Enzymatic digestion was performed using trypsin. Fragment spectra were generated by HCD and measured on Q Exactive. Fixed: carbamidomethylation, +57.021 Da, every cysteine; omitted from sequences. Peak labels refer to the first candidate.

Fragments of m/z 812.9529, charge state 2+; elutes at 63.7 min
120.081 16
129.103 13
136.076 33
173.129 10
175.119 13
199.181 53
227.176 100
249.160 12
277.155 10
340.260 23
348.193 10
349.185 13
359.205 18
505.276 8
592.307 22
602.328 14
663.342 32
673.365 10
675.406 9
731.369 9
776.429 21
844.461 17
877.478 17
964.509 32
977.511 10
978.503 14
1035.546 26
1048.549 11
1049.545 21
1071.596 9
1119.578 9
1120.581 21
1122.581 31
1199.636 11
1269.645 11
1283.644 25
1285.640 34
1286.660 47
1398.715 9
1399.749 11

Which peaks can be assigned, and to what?
y1 = 175.119 | y3 = 349.185 | y5 = 505.276 | y6 = 592.307 | y7 = 663.342 | y8 = 776.429 | y9 = 877.478 | y10 = 964.509 | y11 = 1035.546 | y12 = 1122.581 | y13 = 1285.640 | y14 = 1398.715 | b2 = 227.176 | b3 = 340.260 | a2 = 199.181 | internal IY-CO = 249.160 | internal IY = 277.155 | Imm-Y = 136.076

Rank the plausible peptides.
1. LLIYSASTLASGVSSR (confident)

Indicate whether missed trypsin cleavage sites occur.
No.

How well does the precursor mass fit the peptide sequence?
That is an error of +5.0 ppm, since the calculated m/z is 812.9489.

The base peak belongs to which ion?
You are looking at b2 at m/z 227.176, which corresponds to the first 2 residues (LL), charge 1+.

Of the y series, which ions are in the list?
y1, y3, y5, y6, y7, y8, y9, y10, y11, y12, y13 and y14.